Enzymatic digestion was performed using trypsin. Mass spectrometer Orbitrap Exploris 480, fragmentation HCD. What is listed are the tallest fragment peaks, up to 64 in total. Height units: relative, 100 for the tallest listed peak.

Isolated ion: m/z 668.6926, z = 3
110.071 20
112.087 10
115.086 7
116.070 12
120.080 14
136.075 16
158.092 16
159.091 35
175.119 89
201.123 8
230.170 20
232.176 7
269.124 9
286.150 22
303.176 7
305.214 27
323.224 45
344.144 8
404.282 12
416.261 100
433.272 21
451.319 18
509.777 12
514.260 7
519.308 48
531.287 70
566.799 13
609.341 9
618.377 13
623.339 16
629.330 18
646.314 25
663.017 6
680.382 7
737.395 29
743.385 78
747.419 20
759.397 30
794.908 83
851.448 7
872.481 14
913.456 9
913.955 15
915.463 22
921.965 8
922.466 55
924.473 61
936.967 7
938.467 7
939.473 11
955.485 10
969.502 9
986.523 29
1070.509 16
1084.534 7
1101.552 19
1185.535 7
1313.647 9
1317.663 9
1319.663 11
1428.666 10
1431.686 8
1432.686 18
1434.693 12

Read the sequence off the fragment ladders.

Given a precursor m/z of 668.6926 and a charge of 3+, the neutral mass equals 2003.056 Da.

y ladder (C-terminus first), start = water + proton (19.018):
y1 175.119: +156.101 = R
y2 303.176: +128.057 = Q
y3 416.261: +113.085 = L/I
y4 531.287: +115.026 = D
y5 646.314: +115.027 = D
y6 759.397: +113.083 = L/I
y7 872.481: +113.084 = L/I
y8 986.523: +114.042 = N
y9 1101.552: +115.029 = D
MH+ minus the last y ion: 902.51 = residues left unassigned

Stepping through the b ions from the N-terminus, beginning from a proton (1.007):
b1 404.282: +403.275 = V with the terminal +304.21
b2 519.308: +115.026 = D
b3 618.377: +99.069 = V
b4 747.419: +129.042 = E

From b 747.419, y 1101.552 and the neutral mass: 156.10 = R

The peptide comes out as (tmtpro)-VDVERDNLLDDLQR, calculated mass 2003.061 Da. Telling L from I takes more than these masses.

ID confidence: very high
Labelled peaks: Imm-R-NH3 (112.087), y1-NH3 (158.092), y1 (175.119), y2-NH3 (286.150), y2 (303.176), tag ion (305.214), internal DVE (344.144), b1 (404.282), y3 (416.261), b6^2 (509.777), y4-NH3 (514.260), b2 (519.308), y4 (531.287), b7^2 (566.799), b3 (618.377), b8^2 (623.339), y10^2 (629.330), y5 (646.314), prec-NH3^3 (663.017), b10^2 (737.395), y12^2 (743.385), b4 (747.419), y6 (759.397), b11^2 (794.908), b12^2 (851.448), y7 (872.481), y8-NH3 (969.502), y8 (986.523), y9-NH3 (1084.534), y9 (1101.552)